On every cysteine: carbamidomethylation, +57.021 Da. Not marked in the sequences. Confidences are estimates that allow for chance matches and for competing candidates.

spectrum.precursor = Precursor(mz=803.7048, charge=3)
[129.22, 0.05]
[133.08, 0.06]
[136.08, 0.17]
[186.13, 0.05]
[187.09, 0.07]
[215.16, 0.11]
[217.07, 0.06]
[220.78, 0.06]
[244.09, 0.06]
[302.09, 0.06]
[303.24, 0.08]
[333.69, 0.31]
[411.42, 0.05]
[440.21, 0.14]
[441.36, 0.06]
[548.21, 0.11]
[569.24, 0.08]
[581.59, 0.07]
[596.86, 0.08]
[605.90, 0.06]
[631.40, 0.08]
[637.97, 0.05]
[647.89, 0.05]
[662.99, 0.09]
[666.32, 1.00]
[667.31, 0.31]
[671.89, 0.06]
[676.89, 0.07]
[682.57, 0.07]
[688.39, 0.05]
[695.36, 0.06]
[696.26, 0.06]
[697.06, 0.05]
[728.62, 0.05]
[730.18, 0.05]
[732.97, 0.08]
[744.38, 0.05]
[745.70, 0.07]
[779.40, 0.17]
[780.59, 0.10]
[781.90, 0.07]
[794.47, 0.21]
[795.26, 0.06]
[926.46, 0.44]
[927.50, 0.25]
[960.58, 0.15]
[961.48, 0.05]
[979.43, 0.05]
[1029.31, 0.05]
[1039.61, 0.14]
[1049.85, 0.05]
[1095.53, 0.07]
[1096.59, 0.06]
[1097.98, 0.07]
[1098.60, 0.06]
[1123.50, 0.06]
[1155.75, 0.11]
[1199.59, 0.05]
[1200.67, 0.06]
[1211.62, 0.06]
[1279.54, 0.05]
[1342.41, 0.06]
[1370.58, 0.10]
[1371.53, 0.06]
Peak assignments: 303.24 y3 +AGR, 440.21 y4 +H, 220.78 y4^2+, 569.24 y5 +E, 666.32 y6 +P, 333.69 y6^2+, 779.40 y7 +L, 926.46 y8 +F, 1039.61 y9 +I, 1199.59 y10 +C, 1097.98 y19^2+, 1155.75 y20^2+ +D, 215.16 b2 +VD, 302.09 b3 +S, 688.39 b6 +DDR, 960.58 b9 +SGQ, 1123.50 b10 +Y, 605.90 b11^2+ +S, 1370.58 b12 +C, 596.86 b11-H2O^2+, 676.89 b12-H2O^2+, 187.09 a2, 136.08 Y immonium, 667.31 y6 iso1, 780.59 y7 iso1, 927.50 y8 iso1, 961.48 b9 iso1, 1371.53 b12 iso1
Peptide matches:
1. VDSDDRSGQYSCIFLPEHAGR (0.99)
PTMs: only the fixed ones | Chemical formula: C101H153N31O36S | Calculated monoisotopic mass: 2408.0815 Da | Precursor mass error: +4.6 ppm | Backbone bonds with an ion: 14 of 20 | Protein: Basigin (BSG, A0A0B8RT65) | Location: 76-96 | Precursor neutral mass: 2408.093 Da

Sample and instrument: Species: Sus scrofa domesticus. Protease: trypsin. Fragmentation = HCD. The fragment scans are low resolution (about ±0.5 m/z).